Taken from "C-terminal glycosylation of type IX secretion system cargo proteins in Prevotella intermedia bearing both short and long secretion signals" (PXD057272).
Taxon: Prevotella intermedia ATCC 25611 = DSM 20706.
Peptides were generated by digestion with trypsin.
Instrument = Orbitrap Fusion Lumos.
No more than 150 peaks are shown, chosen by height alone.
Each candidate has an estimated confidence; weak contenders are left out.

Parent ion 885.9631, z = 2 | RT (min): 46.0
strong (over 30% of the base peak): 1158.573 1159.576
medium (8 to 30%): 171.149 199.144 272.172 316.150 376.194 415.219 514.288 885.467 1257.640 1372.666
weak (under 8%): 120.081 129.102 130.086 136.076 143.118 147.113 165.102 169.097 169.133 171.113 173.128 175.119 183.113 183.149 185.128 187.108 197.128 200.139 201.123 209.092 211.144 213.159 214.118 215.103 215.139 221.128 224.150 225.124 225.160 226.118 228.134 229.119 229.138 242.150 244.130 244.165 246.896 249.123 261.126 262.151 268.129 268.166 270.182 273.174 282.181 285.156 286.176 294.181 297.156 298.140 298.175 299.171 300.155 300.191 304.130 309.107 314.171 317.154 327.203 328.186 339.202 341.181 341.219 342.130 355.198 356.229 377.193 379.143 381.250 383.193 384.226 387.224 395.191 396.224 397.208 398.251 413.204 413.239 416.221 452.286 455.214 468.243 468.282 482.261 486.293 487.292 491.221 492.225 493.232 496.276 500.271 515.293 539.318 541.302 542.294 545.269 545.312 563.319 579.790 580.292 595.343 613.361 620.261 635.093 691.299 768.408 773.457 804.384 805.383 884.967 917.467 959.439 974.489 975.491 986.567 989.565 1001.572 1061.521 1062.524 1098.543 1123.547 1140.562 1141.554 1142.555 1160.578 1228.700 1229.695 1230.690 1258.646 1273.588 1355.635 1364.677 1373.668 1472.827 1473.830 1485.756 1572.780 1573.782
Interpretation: VVSIDVPSGLLAEDNSR [99%]
PTMs: none
Chemical formula: C75H127N21O28
Bonds covered: 15 of 16
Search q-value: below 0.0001
Assigned peaks:
| m/z | ion |
|---|---|
| 143.118 | internal GL-28 |
| 169.097 | internal VS-18 |
| 169.133 | internal VP-28 |
| 171.113 | internal GL |
| 171.149 | a2 |
| 173.128 | internal SI-28 |
| 175.119 | y1 |
| 183.113 | internal SI-18 |
| 185.128 | internal LA |
| 187.108 | internal VS |
| 197.128 | internal VP |
| 199.144 | b2 |
| 201.123 | internal SI |
| 215.103 | internal DV |
| 229.119 | internal ID |
| 262.151 | y2 |
| 268.166 | b3-18 |
| 282.181 | internal VSI-18 |
| 286.176 | b3 |
| 298.140 | internal SID-18 |
| 300.191 | internal VSI |
| 314.171 | internal LAE |
| 316.150 | internal SID |
| 317.154 | internal SID+i |
| 328.186 | internal IDV |
| 355.198 | internal PSGL |
| 376.194 | y3 |
| 381.250 | b4-18 |
| 415.219 | internal VSID |
| 416.221 | internal VSID+i |
| 468.282 | internal PSGLL |
| 486.293 | a5 |
| 491.221 | y4 |
| 492.225 | y4+i |
| 496.276 | b5-18 |
| 514.288 | b5 |
| 515.293 | b5+i |
| 539.318 | internal PSGLLA |
| 579.790 | y11^2 |
| 580.292 | y11^2+i |
| 595.343 | b6-18 |
| 613.361 | b6 |
| 620.261 | y5 |
| 691.299 | y6 |
| 804.384 | y7 |
| 805.383 | y7+i |
| 917.467 | y8 |
| 974.489 | y9 |
| 975.491 | y9+i |
| 1061.521 | y10 |
| 1062.524 | y10+i |
| 1140.562 | y11-18 |
| 1158.573 | y11 |
| 1159.576 | y11+i |
| 1160.578 | y11+2i |
| 1257.640 | y12 |
| 1258.646 | y12+i |
| 1355.635 | y13-17 |
| 1372.666 | y13 |
| 1373.668 | y13+i |
| 1485.756 | y14 |
| 1572.780 | y15 |
| 1573.782 | y15+i |
Probably mixed in: KDPVTMLVNPLPATFK/2 at m/z 885.99, with y1 147.113, b2 244.130, y2 294.181, b3 341.181, b5 541.302, y5 563.319, y7 773.457, y9 986.567, y11 1230.690